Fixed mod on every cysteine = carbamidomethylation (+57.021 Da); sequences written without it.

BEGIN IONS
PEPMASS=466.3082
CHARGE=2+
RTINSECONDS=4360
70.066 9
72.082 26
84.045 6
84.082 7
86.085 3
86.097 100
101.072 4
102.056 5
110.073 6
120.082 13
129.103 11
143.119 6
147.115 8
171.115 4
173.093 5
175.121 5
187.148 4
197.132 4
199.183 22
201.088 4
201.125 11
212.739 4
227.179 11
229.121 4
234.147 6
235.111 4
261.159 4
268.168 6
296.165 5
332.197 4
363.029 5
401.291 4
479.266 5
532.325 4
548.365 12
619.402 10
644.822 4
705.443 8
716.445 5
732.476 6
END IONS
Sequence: LLLIFANK
Estimated confidence: moderate
Measured neutral mass: 930.602 Da
Explained peaks: y1+ at 147.115; y2+ at 261.159; y3+ at 332.197; y4+ at 479.266; y6+ at 705.443; b2+ at 227.179; y1-H2O+ at 129.103; a2+ at 199.183; imm. K-NH3 at 84.082; imm. L/I at 86.097; imm. F at 120.082

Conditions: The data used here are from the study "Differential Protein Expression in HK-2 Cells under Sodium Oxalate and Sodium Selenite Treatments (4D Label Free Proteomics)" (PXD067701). Derived from Homo sapiens. The protease here was trypsin. Instrument = Q Exactive; fragmentation = HCD.